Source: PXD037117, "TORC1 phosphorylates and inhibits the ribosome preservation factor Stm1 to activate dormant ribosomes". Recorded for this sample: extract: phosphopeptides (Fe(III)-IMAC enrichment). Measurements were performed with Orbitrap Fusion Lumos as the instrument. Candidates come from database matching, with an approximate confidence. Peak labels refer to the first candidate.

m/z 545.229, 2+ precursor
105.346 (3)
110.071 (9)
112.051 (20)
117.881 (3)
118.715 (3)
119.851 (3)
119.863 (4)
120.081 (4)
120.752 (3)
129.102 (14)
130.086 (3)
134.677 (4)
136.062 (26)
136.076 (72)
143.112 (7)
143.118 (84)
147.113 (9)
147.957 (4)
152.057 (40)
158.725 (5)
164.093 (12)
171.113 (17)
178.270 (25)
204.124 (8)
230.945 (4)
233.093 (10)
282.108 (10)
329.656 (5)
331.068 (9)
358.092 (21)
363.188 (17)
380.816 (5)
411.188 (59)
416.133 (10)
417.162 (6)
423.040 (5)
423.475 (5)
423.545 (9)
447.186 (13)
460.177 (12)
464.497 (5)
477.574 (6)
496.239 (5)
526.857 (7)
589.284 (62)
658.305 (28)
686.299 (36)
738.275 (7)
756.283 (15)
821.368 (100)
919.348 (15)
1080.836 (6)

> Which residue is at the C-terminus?
It is lysine (K).

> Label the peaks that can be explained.
- y1-H2O+, 129.10
- y1-NH3+, 130.09
- imm Y, 136.08
- a2+, 143.12
- y1+, 147.11
- b2+, 171.11
- y6-H3PO4++, 329.66
- int. YS(ph), 331.07
- y3+, 363.19
- y7-H3PO4++, 411.19
- y7++, 460.18
- parent-H3PO4++, 496.24
- y5+, 589.28
- y6-H3PO4+, 658.31
- y6-H2O+, 738.28
- y6+, 756.28
- y7-H3PO4+, 821.37
- y7+, 919.35

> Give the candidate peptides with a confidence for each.
GLYS(ph)PESEK (confident, 99%)

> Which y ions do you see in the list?
y1, y3, y5, y6 and y7.

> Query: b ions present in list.
b2.